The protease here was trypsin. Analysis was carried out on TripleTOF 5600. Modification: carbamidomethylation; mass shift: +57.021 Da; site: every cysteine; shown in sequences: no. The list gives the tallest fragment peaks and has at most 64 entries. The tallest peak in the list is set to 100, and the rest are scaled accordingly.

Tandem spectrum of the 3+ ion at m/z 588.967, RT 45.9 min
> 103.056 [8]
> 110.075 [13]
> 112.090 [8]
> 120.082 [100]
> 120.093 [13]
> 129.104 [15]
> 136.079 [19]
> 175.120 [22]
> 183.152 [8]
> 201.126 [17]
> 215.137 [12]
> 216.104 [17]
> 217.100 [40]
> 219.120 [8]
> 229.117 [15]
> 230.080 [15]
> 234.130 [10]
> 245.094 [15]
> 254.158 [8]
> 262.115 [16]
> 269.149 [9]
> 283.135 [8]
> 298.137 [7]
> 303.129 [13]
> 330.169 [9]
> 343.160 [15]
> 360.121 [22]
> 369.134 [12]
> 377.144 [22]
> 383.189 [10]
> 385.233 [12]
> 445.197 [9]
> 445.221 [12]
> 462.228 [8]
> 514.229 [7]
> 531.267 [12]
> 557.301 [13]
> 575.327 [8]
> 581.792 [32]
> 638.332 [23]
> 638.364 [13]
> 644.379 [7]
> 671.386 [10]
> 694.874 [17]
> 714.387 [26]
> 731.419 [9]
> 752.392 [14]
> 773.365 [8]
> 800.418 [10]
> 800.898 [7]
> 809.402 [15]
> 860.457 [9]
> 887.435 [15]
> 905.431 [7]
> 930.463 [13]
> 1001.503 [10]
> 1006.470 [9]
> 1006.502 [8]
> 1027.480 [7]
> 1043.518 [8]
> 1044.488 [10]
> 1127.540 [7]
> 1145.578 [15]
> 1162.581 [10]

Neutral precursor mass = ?
1763.879 Da [(m/z − 1.00728) × 3].

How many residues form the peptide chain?
15 amino acid residues.

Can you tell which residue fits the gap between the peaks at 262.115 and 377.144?
A residue mass of 115.027, that of aspartate (D), matches the observed gap of 115.029.

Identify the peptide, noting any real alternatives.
{"FNDLITNSESEIARR": "99%"}

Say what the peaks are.
immonium F	120.082
y1	175.120
internal IT	215.137
internal DL	229.117
b2-NH3	245.094
b2	262.115
internal TNS	303.129
internal NDL	343.160
b3-NH3	360.121
b3	377.144
y3-NH3	385.233
y9²⁺	531.267
y10²⁺	581.792
y11²⁺	638.332
y5	644.379
y12²⁺	694.874
y6-NH3	714.387
y6	731.419
y13²⁺	752.392
y14-H2O²⁺	800.418
y14-NH3²⁺	800.898
y14²⁺	809.402
y7	860.457
b8-H2O	887.435
b8	905.431
y8-NH3	930.463
y9-H2O	1043.518
y9-NH3	1044.488
y10	1162.581

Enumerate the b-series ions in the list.
b2, b3 and b8.

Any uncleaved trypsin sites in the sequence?
Cleavage did not occur after R14; the total is 1.

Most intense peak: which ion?
The peak at m/z 120.082 comes from immonium F, that is, the immonium ion of phenylalanine.